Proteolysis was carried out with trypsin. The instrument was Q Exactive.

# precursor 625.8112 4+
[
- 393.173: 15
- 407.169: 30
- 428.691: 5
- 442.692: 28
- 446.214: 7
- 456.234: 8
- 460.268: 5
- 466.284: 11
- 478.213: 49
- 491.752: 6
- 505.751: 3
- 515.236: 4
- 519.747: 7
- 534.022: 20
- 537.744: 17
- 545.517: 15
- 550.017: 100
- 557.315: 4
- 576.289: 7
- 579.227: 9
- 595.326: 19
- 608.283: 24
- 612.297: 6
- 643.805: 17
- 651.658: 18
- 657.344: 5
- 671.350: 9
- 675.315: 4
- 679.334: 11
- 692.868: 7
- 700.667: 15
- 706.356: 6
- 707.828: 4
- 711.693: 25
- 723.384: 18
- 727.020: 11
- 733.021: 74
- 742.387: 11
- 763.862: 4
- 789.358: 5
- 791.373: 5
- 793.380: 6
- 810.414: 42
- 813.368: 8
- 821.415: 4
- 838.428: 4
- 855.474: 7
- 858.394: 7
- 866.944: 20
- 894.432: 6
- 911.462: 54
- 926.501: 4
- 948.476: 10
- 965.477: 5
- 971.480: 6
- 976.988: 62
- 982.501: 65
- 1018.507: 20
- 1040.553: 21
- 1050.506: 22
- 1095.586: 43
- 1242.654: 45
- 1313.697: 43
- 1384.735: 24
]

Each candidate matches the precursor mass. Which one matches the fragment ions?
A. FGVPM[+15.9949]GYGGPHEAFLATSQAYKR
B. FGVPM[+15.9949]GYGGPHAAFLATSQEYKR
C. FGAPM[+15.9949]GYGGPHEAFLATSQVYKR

B, namely FGVPM[+15.9949]GYGGPHAAFLATSQEYKR. Matching b and y ions: 11 for A, 22 for B and 1 for C.

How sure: confident
Peak assignments:
456.234: y(7)^2+
466.284: y(3)
491.752: y(8)^2+
550.017: y(20)^4+
579.227: internal PM[+15.9949]GYGG
595.326: y(4)
651.658: y(18)^3+
657.344: y(11)^2+
692.868: y(12)^2+
700.667: y(19)^3+
706.356: y(5)-NH3
723.384: y(5)
733.021: y(20)^3+
793.380: y(6)-NH3
810.414: y(6)
838.428: y(15)^2+
866.944: y(16)^2+
894.432: y(7)-NH3
911.462: y(7)
948.476: y(17)^2+
965.477: y(8)-NH3
976.988: y(18)^2+
982.501: y(8)
1018.507: y(19)-CH4SO^2+
1050.506: y(19)^2+
1095.586: y(9)
1242.654: y(10)
1313.697: y(11)
1384.735: y(12)